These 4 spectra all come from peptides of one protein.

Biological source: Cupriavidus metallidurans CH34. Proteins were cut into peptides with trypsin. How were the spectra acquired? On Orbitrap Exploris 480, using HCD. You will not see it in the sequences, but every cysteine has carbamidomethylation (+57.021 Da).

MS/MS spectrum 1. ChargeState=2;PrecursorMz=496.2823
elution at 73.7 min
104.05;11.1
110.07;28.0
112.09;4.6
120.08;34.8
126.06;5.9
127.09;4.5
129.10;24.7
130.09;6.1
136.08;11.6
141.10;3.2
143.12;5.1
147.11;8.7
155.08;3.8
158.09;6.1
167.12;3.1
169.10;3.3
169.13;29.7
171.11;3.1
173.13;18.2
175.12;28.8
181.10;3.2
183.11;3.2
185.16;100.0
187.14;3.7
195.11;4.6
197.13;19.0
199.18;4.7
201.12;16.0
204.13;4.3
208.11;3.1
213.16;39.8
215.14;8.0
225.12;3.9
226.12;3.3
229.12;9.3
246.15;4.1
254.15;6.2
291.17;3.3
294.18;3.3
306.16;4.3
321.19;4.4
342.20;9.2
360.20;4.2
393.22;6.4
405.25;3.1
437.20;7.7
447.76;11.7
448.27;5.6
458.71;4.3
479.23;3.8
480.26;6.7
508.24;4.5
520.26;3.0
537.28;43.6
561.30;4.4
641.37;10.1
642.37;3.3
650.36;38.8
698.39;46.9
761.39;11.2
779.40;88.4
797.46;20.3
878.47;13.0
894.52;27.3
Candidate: LVELGSFAR (prob. 0.99)
Peak assignments: 185.16 [a2], 779.40 [y7], 537.28 [y5], 213.16 [b2], 650.36 [y6], 120.08 [imm(F)], 175.12 [y1], 201.12 [int(VE-CO)], 878.47 [y8], 761.39 [y7-H2O], 229.12 [int(VE)], 342.20 [b3], 480.26 [y4], 393.22 [y3], 158.09 [y1-NH3], 143.12 [int(LG-CO)], 112.09 [imm(R-NH3)], 246.15 [y2], 171.11 [int(LG)]

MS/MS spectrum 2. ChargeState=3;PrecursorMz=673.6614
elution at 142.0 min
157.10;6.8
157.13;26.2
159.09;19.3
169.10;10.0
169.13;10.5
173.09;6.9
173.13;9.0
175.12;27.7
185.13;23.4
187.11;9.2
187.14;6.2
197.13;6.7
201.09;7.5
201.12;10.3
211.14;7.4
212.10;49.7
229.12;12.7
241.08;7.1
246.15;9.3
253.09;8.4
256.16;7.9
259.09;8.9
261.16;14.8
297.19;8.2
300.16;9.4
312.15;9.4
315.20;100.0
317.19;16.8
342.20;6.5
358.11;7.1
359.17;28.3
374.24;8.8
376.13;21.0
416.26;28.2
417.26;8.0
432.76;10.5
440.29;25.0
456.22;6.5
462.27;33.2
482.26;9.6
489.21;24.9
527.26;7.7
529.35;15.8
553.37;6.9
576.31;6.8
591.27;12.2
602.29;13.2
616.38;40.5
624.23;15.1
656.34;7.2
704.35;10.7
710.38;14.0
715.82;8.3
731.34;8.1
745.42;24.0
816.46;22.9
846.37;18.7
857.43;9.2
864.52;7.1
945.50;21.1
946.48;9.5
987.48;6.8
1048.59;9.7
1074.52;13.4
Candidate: CSQILEDVEEAESIVAAR (prob. 0.99)
Peak assignments: 616.38 [y6], 416.26 [y4], 175.12 [y1], 489.21 [b4], 745.42 [y7], 816.46 [y8], 945.50 [y9], 376.13 [b3], 846.37 [b7], 317.19 [y3], 529.35 [y5], 602.29 [b5], 246.15 [y2], 731.34 [b6], 358.11 [b3-H2O]

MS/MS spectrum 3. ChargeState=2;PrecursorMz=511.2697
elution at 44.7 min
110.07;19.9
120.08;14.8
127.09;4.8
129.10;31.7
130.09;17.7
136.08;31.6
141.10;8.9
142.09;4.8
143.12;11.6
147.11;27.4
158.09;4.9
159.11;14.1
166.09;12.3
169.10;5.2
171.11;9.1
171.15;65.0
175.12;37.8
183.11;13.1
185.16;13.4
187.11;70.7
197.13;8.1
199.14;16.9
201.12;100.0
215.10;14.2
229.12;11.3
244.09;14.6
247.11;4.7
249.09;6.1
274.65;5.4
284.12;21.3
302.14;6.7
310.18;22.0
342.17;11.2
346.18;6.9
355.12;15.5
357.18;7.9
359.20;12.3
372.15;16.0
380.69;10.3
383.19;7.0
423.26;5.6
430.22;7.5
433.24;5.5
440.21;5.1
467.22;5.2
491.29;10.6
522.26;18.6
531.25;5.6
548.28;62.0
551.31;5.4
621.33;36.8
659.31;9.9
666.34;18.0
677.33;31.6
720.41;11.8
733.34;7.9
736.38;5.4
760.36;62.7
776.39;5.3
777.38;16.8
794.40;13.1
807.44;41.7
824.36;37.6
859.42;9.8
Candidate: DVSVVYPSR (prob. 0.99)
Peak assignments: 187.11 [a2], 807.44 [y7], 175.12 [y1], 621.33 [y5], 136.08 [imm(Y)], 284.12 [b3-H2O], 522.26 [y4], 215.10 [b2], 359.20 [y3], 720.41 [y6], 342.17 [y3-NH3], 383.19 [b4-H2O], 302.14 [b3], 158.09 [y1-NH3]
Likely also present: VVM[Oxidation]EPFER/2 at m/z 511.75, with 199.14 [b2], 346.18 [b3], 548.28 [y4], 677.33 [y5], 824.36 [y6]

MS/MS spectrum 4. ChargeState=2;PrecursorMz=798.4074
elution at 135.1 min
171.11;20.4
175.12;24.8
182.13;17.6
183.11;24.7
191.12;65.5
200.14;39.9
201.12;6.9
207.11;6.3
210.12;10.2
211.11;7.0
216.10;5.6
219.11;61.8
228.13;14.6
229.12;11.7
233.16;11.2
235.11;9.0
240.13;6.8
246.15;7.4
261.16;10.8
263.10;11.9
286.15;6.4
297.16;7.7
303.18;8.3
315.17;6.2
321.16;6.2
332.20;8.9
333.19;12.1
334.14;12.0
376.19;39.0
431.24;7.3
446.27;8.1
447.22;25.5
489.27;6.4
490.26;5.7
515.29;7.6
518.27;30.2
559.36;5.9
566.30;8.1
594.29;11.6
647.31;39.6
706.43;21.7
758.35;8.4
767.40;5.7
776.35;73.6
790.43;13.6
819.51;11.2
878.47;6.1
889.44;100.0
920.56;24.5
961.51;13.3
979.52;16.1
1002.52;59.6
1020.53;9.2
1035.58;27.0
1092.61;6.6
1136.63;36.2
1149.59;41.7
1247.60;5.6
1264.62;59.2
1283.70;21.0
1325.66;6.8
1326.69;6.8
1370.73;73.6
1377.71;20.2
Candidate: AFIDFLLEESQQR (prob. 0.99)
Peak assignments: 889.44 [y7], 776.35 [y6], 191.12 [a2], 219.11 [b2], 1002.52 [y8], 1264.62 [y10], 1149.59 [y9], 647.31 [y5], 376.19 [int(FID)], 518.27 [y4], 447.22 [b4], 175.12 [y1], 1377.71 [y11], 263.10 [int(DF)], 229.12 [int(ID)], 594.29 [b5], 233.16 [int(FI-CO)], 261.16 [int(FI)], 235.11 [int(DF-CO)], 332.20 [b3], 758.35 [y6-H2O], 303.18 [y2], 431.24 [y3], 201.12 [int(ID-CO)], 489.27 [int(IDFL)], 286.15 [y2-NH3], 216.10 [int(SQ)]

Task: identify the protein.
Transcriptional regulator, LysR family (Rmet_3570, Q1LHD4).

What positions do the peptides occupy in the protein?
LVELGSFAR (13-21), CSQILEDVEEAESIVAAR (69-86), DVSVVYPSR (267-275), AFIDFLLEESQQR (284-296).

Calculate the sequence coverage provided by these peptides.
16% of the sequence (49 out of 310 residues).